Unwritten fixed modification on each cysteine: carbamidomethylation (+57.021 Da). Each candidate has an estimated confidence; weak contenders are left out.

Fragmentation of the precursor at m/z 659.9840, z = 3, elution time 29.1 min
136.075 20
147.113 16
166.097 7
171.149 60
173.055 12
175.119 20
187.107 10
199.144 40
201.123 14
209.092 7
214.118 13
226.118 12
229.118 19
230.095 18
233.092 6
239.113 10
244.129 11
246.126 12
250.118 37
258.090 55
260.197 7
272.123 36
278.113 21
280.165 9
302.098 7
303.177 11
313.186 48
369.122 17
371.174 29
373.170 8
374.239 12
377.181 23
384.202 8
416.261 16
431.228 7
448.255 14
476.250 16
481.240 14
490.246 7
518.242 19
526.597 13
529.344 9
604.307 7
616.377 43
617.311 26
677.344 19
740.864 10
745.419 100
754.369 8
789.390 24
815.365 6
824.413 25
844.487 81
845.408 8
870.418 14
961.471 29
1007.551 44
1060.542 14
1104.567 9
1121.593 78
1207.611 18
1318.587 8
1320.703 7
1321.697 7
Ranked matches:
#1 GDVEPCIFVHFSTDNIK (confident, 99%)
Mods: only the fixed ones; Molecular formula: C88H132N22O28S; Error: -0.0 ppm; Bond coverage: 13 of 16; Neutral mass: 1976.930 Da; Order not fixed by the main ion series: G1-D2, S12-D14
Matched peaks: 147.11: y1; 173.06: b2; 244.13: a3; 260.20: y2; 272.12: b3; 371.17: internal-PCI; 374.24: y3; 384.20: internal-FVH; 481.24: y8²⁺; 518.24: internal-PCIF; 604.31: y10²⁺; 617.31: internal-PCIFV; 677.34: y6; 740.86: y12²⁺; 754.37: internal-PCIFVH; 789.39: y13²⁺; 824.41: y7; 961.47: y8; 1060.54: y9; 1207.61: y10; 1320.70: y11; 1321.70: y11 iso1
Looks chimeric with: VVNYVESILQR, charge 2, m/z 660.37; its peaks: 175.12: y1; 199.14: b2; 303.18: y2; 313.19: b3; 416.26: y3; 476.25: b4; 529.34: y4; 616.38: y5; 745.42: y6; 844.49: y7; 1007.55: y8; 1121.59: y9

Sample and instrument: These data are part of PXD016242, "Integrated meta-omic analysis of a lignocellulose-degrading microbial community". Recorded for this sample: organism: SEM1b microbial consortium (Ruminiclostridium thermocellum, Coprothermobacter proteolyticus, Methanothermobacter thermautotrophicus and others); material: cells from culture; medium: spruce cellulose medium; time: 18 h. Cleavage enzyme: trypsin. These are HCD spectra acquired on Q Exactive.